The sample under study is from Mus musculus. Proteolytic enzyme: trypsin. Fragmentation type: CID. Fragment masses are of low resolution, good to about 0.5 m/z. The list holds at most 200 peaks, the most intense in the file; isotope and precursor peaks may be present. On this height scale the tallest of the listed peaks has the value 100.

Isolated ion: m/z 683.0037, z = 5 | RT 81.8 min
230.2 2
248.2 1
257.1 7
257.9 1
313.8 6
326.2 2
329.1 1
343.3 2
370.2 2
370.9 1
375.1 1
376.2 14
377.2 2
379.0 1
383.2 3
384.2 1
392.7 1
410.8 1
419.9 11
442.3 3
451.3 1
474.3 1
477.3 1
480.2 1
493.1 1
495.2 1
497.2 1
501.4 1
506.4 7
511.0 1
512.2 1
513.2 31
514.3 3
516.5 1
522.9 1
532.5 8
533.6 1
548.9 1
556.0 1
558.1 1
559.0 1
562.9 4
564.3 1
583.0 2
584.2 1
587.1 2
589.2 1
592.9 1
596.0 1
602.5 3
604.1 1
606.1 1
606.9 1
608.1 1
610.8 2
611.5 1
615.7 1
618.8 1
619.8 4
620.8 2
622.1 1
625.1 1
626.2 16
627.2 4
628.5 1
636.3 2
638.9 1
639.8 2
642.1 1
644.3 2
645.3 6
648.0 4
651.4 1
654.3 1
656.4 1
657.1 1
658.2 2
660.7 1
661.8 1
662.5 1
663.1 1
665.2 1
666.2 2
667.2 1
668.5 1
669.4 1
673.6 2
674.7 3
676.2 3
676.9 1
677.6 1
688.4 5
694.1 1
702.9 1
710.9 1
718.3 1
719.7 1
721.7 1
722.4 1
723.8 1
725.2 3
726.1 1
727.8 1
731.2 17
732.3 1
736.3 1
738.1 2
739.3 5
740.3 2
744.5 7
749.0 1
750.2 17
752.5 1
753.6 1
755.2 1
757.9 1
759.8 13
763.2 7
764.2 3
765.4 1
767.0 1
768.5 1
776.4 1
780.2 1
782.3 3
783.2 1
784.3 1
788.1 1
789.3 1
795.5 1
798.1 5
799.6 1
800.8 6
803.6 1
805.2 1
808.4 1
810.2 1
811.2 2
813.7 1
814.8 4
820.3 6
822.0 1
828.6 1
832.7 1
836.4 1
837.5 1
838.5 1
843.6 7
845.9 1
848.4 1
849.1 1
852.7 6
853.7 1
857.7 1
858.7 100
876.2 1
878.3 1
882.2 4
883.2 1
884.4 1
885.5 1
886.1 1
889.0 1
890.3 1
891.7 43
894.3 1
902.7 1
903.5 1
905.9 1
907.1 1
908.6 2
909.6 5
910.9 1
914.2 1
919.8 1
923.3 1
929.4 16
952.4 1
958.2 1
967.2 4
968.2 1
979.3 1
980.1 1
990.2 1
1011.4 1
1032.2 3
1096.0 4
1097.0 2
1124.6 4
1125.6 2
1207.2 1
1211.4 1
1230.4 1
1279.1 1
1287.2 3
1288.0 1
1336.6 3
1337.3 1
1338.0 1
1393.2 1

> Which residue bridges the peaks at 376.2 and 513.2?
It works out to 137.0, which fits histidine (H) (residue mass 137.1).

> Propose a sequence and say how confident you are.
[TMT6plex]-RGIEVVQLNLSRPIEEQGPLDVIIHK[TMT6plex]
How sure: confident

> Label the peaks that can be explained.
y2^2	257.1
y3^2	313.8
y4^2	370.2
y1	376.2
y1 13C	377.2
y5^2	419.9
b6^2	442.3
b7^2	506.4
y2	513.2
y2 13C	514.3
b8^2	562.9
b9^2	619.8
y3	626.2
y3 13C	627.2
b17^3	731.2
b18^3	750.2
b21^3	858.7
b22^3	891.7
b23^3	929.4
b16^2	1032.2
b17^2	1096.0
b21^2	1287.2
b22^2	1336.6

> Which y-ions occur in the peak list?
y1, y2, y3, y4 and y5.

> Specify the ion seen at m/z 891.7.
You are looking at b22^3 at m/z 891.7, which corresponds to the first 22 residues (RGIEVVQLNLSRPIEEQGPLDV), charge 3+.